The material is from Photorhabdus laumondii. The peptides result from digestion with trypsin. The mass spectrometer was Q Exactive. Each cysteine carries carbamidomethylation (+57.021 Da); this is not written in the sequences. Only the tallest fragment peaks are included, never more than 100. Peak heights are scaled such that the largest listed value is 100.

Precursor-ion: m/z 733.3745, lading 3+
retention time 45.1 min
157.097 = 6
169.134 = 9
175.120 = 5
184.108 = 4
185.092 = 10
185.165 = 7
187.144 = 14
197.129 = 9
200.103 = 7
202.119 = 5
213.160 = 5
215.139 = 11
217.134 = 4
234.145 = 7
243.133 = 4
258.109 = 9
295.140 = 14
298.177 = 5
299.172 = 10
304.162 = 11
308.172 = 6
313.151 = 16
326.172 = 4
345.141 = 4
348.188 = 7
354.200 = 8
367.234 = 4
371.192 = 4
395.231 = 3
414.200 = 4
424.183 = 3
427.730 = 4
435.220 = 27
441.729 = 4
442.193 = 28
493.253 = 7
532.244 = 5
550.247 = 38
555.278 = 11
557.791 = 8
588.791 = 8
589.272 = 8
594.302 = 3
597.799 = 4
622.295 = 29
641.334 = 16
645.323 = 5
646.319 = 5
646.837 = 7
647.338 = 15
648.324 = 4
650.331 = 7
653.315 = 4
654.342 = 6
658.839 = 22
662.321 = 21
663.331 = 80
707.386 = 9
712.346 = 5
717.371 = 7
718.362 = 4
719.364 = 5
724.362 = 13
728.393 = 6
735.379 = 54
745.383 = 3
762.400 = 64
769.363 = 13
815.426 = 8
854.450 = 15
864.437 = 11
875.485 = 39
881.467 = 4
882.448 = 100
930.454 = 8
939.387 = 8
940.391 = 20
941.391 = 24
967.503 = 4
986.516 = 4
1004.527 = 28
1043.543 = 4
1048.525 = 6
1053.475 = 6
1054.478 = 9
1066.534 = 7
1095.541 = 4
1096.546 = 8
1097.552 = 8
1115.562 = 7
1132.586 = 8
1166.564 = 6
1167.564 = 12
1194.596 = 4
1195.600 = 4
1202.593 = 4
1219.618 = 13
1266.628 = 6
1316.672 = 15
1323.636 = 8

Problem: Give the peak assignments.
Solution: y2 234.15; y3 348.19; y4 435.22; y5 550.25; y6 663.33; y7 762.40; y8 875.49; y9 1004.53; y10 1132.59; y11 1219.62; y12 1316.67; y12++ 658.84; b3 308.17; b5 493.25; b6 622.30; b7 735.38; b8 882.45; b8++ 441.73; b10 1066.53; b11 1194.60; b11++ 597.80; b12 1323.64; b12++ 662.32; y6-H2O 645.32; y9-H2O 986.52; y10-NH3 1115.56; y10-H2O++ 557.79; y11-NH3 1202.59; y12-NH3++ 650.33; b7-H2O 717.37; b8-H2O 864.44; b10-H2O 1048.53; b11-H2O++ 588.79; b12-H2O++ 653.32; a6 594.30; a7 707.39; a8 854.45; int. PS-CO 157.10; int. PS 185.09; int. LV-CO 185.17; int. LV 213.16; int. EI-CO 215.14; int. EI 243.13; int. QE 258.11; int. PSQ-H2O 295.14; int. PSQ 313.15; int. SQE 345.14; int. QEI 371.19; int. PSQE 442.19; int. PSQEL 555.28; int. PSQELV 654.34; b11 isotope 1195.60

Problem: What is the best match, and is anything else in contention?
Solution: LGHGQEIFPSQELVLDSNSK
Posterior probability: 0.99
Next best: nothing close

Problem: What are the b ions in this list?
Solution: b3, b5, b6, b7, b8, b10, b11 and b12.

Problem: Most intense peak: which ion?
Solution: At m/z 882.448: b8, corresponding to the first 8 residues (LGHGQEIF), charge 1+.

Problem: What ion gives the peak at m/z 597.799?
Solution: The ion b11++ accounts for m/z 597.799: the first 11 residues (LGHGQEIFPSQ), charge 2+.